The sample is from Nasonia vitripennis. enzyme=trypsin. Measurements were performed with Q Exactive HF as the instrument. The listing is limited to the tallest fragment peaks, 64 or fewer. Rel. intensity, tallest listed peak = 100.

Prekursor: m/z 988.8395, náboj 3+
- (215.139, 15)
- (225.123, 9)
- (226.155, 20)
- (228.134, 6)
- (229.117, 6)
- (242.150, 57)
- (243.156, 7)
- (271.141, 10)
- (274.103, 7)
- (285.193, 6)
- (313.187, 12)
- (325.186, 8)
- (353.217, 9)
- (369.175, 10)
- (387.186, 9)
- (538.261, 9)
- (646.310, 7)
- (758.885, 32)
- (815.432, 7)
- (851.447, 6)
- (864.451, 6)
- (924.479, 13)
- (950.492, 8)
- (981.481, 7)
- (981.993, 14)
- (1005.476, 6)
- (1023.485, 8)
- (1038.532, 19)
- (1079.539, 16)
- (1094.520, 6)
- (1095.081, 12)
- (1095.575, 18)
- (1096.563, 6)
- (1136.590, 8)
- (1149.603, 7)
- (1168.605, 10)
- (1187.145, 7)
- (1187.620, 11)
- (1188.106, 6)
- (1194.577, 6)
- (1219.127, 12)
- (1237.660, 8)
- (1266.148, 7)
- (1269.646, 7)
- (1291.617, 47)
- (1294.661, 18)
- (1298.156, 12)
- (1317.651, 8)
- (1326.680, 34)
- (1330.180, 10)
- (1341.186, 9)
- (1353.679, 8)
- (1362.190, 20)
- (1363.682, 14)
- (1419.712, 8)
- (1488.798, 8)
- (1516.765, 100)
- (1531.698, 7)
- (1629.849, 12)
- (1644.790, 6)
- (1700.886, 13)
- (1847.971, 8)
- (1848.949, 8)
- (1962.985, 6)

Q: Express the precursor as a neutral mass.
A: (m/z − 1.00728) × 3 = 2963.497 Da.

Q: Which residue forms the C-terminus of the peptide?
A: Arginine, written R.

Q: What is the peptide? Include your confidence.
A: AAVAGGTTM[Oxidation]IIDFAIPKPDEGLLEAYER, probability 99%

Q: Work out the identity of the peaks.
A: internal PK (226.155), internal VAG (228.134), internal ID (229.117), b3 (242.150), a4 (285.193), b4 (313.187), y4 (538.261), y11++ (646.310), y13++ (758.885), y14++ (815.432), y16++ (924.479), y8 (950.492), y17++ (981.993), y18++ (1038.532), y9 (1079.539), y19++ (1095.081), y19++ isotope (1095.575), y20-CH4SO++ (1136.590), b23++ (1149.603), y20++ (1168.605), y10 (1194.577), y21++ (1219.127), y23-CH4SO++ (1266.148), y22++ (1269.646), y11 (1291.617), y24-CH4SO++ (1294.661), y23++ (1298.156), b14-H2O (1317.651), y24++ (1326.680), y25-CH4SO++ (1330.180), y25-NH3++ (1353.679), y25++ (1362.190), y12 (1419.712), y13 (1516.765), y14 (1629.849), y15 (1700.886), y16 (1847.971), y17 (1962.985)

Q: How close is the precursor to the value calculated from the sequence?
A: By calculation the m/z is 988.8390, which means an error of +0.6 ppm.

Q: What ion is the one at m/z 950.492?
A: At m/z 950.492 the ion is y8, which denotes the last 8 residues (GLLEAYER), charge 1+.